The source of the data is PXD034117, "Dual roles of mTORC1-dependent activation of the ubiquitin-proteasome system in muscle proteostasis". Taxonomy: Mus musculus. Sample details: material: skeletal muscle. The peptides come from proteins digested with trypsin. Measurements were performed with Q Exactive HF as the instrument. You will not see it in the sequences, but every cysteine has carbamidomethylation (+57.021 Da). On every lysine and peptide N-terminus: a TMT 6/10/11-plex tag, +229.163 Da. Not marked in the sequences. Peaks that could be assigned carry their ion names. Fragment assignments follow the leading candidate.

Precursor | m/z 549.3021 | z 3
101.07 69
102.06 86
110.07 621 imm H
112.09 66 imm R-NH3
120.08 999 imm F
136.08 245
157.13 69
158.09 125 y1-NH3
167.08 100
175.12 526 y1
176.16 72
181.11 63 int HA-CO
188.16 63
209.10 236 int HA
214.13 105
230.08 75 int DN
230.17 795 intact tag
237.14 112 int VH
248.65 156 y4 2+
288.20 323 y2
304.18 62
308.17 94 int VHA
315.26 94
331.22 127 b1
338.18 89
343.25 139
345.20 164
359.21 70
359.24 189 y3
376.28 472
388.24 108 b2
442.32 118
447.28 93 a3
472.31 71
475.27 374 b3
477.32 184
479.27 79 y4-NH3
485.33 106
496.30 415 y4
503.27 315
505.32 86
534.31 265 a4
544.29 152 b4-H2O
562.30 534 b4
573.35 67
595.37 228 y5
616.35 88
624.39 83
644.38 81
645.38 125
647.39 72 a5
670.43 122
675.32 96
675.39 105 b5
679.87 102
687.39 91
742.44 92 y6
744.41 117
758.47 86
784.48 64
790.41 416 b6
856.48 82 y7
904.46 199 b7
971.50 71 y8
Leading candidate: TGSSIDNFVHALR [99%]
Modified residues: only the fixed ones
Calculated mass: 1644.8787 Da
Mass error: +3.5 ppm
Backbone bonds with an ion: 12 of 12
Protein match: ATP-binding cassette sub-family A member 9 (Abca9, Q8K449)
Location: 921-933
Precursor neutral mass: 1644.884 Da
Order not fixed by the main ion series: none